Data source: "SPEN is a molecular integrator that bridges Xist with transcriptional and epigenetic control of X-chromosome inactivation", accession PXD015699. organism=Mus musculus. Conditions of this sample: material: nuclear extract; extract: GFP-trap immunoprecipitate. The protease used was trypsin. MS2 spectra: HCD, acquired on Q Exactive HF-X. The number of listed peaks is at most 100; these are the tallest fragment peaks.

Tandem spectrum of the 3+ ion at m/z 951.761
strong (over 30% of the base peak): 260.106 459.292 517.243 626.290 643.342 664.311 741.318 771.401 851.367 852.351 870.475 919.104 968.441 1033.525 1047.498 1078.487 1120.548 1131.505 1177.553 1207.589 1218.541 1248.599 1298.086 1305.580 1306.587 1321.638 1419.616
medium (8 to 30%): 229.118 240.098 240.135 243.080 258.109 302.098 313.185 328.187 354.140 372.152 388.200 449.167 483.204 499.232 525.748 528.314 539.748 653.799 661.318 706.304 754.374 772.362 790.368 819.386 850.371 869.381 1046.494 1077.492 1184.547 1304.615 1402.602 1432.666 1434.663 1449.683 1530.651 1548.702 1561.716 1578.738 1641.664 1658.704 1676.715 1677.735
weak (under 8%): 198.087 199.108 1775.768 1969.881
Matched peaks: y4+ 459.292, y5+ +S(ph) 626.290, y6+ +D 741.318, y7+ +Q 869.381, y8+ +V 968.441, y9+ +Y 1131.505, y10+ +S 1218.541, y11+ +S 1305.580, y12+ +N 1419.616, y14+ +EQ 1676.715, y15+ +V 1775.768, b2+ +MQ 260.106, b3+ +K 388.200, b4+ +E 517.243, b5+ +F 664.311, b7+ +GE 850.371, b8++ +D 483.204, b9+ +L 1078.487, b9++ 539.748, b10+ +V 1177.553, b11+ +E 1306.587, b11++ 653.799, b12+ +Q 1434.663, b13+ +N 1548.702, y5-H3PO4+ 528.314, y6-H3PO4+ 643.342, y7-H3PO4+ 771.401, y7-H2O+ 851.367, y7-NH3+ 852.351, y8-H3PO4+ 870.475, y9-H3PO4+ 1033.525, y11-H3PO4+ 1207.589, y12-H3PO4+ 1321.638, y12-NH3+ 1402.602, y12-H3PO4++ 661.318, y13-H3PO4+ 1449.683, y13-NH3+ 1530.651, y14-H3PO4+ 1578.738, y14-H2O+ 1658.704, y19-H3PO4++ 1046.494, y21-H3PO4++ 1184.547, y22-H3PO4++ 1248.599, b2-NH3+ 243.080, b4-H2O+ 499.232, precursor-H3PO4+++ 919.104, int. DL 229.118, int. EQ-H2O 240.098, int. EQ 258.109, int. GED 302.098, int. PSK 313.185, int. DLV 328.187, int. EQN-H2O 354.140, int. EQN 372.152, int. FGED 449.167
Proposed peptides:
1. MQKEFGEDLVEQNSSYVQDS(ph)PSKK | 0.35
2. another sequence or form | 0.65
Observed mass: 2852.261 Da